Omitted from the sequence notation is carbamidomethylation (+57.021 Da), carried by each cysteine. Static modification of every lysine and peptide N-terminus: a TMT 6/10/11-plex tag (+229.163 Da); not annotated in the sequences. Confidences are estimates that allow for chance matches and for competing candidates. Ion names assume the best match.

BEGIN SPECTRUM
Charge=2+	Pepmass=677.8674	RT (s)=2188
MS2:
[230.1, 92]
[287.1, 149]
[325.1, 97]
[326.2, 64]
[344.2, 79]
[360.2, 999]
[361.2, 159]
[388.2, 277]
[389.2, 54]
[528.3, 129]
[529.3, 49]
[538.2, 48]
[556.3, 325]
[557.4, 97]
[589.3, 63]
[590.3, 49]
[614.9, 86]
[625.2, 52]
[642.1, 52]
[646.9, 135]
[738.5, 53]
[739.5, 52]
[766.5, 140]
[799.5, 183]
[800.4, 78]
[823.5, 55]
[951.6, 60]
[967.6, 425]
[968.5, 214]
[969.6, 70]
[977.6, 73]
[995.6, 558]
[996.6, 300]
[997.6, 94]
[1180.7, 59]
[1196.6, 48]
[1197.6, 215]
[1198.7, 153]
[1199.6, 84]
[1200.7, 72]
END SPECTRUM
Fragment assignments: y3 360.2; b9 995.6; y10 967.6; b4 556.3; b9 isotope 996.6; b2 388.2; y10 isotope 968.5; y8 799.5; y3 isotope 361.2; b1 287.1; b6 766.5; a4 528.3; b4 isotope 557.4; y8 isotope 800.4; b9-18 977.6; y6 589.3; b11 1180.7; b7 823.5; b2 isotope 389.2; a6 738.5; b4-18 538.2
Likeliest peptide: GTPAPLGGDGQR (0.99)
Molecular formula: C54[13C]4H96N17[15N]O19
Monoisotopic mass: 1353.7204 Da
Precursor error: -0.1 ppm
Matched intensity: 73%
Source protein: FHA domain-containing protein (PECAL_4P05810, A0A8J2X0C4)
Residues: 255-266
Species: Pelagomonas calceolata

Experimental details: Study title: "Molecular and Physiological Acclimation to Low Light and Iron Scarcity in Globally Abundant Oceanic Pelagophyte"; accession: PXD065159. Origin (species): Pelagomonas calceolata. Recorded for this sample: strain: CCMP1756; material: cells; medium: Aquil synthetic seawater; mixed conditions: iron replete, deplete and resupply at high and low light, day and night, plus pooled reference; fraction: 4. Protein cleavage by trypsin. Spectra were acquired by CID fragmentation; the instrument was LTQ Orbitrap Velos. Fragment tolerance: 0.5 m/z.